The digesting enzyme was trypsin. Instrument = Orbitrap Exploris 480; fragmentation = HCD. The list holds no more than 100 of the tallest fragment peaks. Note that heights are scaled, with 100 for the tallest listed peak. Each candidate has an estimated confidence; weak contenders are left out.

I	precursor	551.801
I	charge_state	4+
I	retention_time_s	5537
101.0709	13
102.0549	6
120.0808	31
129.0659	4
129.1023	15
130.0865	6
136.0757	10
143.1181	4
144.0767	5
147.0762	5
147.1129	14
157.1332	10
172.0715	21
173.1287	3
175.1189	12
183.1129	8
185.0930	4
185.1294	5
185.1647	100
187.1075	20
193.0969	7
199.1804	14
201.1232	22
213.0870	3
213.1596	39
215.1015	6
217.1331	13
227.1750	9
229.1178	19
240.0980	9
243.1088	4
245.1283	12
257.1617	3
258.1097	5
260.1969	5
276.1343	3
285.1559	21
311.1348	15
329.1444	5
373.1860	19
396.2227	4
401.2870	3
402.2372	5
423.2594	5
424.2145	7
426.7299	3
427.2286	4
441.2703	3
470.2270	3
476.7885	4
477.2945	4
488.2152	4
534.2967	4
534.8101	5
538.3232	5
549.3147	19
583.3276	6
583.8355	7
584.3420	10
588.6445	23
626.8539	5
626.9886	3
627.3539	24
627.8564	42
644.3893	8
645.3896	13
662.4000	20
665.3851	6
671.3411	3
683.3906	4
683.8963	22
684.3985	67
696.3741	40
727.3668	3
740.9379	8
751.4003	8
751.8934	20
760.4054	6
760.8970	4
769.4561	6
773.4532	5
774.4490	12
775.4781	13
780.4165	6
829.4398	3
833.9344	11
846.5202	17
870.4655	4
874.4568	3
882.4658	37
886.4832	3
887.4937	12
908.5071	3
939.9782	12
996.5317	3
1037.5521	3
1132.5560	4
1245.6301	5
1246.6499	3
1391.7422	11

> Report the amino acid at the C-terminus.
It is lysine (K).

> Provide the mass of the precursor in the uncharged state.
M = (m/z − 1.00728) × 4 = 2203.175 Da.

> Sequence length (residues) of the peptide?
Its length is 18 residues.

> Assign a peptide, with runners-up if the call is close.
VILDPFQPEKEKDIEYLK (confidence 99%)

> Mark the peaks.
101.0709 [immonium Q] | 102.0549 [immonium E] | 120.0808 [immonium F] | 129.1023 [y1-H2O] | 130.0865 [y1-NH3] | 136.0757 [immonium Y] | 147.1129 [y1] | 185.1647 [a2] | 213.1596 [b2] | 260.1969 [y2] | 373.1860 [internal-PFQ] | 423.2594 [y3] | 441.2703 [b4] | 488.2152 [internal-DPFQ] | 534.2967 [y4-H2O] | 538.3232 [b5] | 583.3276 [y9++] | 588.6445 [y14+++] | 626.9886 [y15+++] | 665.3851 [y5] | 696.3741 [y11++] | 727.3668 [internal-PEKEKD] | 751.4003 [y12-H2O++] | 751.8934 [y12-NH3++] | 760.4054 [y12++] | 780.4165 [y6] | 833.9344 [y13++] | 882.4658 [y14++] | 908.5071 [y7] | 939.9782 [y15++] | 1037.5521 [y8] | 1391.7422 [y11]

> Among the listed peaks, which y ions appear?
y1, y2, y3, y5, y6, y7, y8, y9, y11, y12, y13, y14 and y15.

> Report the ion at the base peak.
Ion a2 is the peak at m/z 185.1647: the first 2 residues (VI), charge 1+, minus CO.